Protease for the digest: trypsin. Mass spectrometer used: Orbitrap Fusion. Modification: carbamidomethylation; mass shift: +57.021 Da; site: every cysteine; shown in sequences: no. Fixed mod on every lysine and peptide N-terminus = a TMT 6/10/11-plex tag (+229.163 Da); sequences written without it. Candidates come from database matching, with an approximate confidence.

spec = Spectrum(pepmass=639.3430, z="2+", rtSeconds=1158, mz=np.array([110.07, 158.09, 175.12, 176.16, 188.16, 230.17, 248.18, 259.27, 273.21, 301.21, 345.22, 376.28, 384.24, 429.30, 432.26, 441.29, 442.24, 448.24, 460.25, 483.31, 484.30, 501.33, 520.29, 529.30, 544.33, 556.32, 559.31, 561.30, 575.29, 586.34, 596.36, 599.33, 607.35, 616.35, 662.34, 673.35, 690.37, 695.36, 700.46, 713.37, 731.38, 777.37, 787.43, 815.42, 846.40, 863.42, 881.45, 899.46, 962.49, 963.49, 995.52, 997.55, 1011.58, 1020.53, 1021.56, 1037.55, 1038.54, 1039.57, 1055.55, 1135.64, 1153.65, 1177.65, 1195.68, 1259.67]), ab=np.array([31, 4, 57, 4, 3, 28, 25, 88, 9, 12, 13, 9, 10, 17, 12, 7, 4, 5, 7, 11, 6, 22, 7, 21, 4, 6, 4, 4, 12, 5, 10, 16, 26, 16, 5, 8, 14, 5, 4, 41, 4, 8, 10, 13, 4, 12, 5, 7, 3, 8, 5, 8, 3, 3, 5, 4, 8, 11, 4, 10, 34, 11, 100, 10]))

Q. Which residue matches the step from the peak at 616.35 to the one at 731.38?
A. They sit 115.03 apart, and that matches asparagine (N) with deamidation (residue mass 115.03).

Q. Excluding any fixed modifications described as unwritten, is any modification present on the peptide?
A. Yes. Present: oxidation on M2 and deamidation on N4.

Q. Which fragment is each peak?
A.
* 175.12 = y1 +R
* 501.33 = y4 +IGR
* 616.35 = y5 +D
* 731.38 = y6 +N[Deamidated]
* 301.21 = b1 +A
* 448.24 = b2 +M[Oxidation]
* 662.34 = b4 +VN[Deamidated]
* 777.37 = b5 +D
* 158.09 = y1-NH3
* 483.31 = y4-H2O
* 484.30 = y4-NH3
* 599.33 = y5-NH3
* 713.37 = y6-H2O
* 384.24 = b2-CH4SO
* 529.30 = b3-H2O
* 1039.57 = b8-CH4SO
* 273.21 = a1
* 607.35 = prec-CH4SO^2
* 442.24 = int. DIGR
* 230.17 = tag ion

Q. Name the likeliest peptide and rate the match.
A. AM[Oxidation]VN[Deamidated]DIGRR (0.95)